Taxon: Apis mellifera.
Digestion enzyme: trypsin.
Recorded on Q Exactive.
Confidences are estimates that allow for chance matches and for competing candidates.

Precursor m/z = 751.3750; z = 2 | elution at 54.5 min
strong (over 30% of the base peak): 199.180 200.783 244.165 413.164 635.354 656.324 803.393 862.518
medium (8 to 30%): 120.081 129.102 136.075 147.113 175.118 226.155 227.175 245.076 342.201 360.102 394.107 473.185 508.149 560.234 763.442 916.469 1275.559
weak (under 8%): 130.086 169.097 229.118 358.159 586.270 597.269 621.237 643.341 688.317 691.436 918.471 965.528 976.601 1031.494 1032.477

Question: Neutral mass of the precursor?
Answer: A neutral mass of 1500.735 Da follows from (m/z − 1.00728) × 2.

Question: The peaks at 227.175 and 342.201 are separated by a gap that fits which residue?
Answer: Measured gap 115.026 versus residue mass 115.027: a match to aspartate (D).

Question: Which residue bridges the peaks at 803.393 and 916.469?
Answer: Peak-to-peak difference 113.076; matches leucine or isoleucine (L/I), residue mass 113.084.

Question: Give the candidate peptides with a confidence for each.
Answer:
- LIDEDLFPAEDPK (confident)

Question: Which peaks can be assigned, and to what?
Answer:
mz,ion
120.081,imm(F)
129.102,y1-H2O
130.086,y1-NH3
147.113,y1
169.097,internal-PA
199.180,a2
226.155,y2-H2O
227.175,b2
229.118,internal-ID
244.165,y2
245.076,internal-DE
342.201,b3
358.159,internal-IDE
360.102,internal-DED
413.164,internal-PAED
473.185,internal-IDED
586.270,b5
656.324,y6
803.393,y7
916.469,y8
1031.494,y9
1275.559,y11

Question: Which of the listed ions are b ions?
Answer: b2, b3 and b5.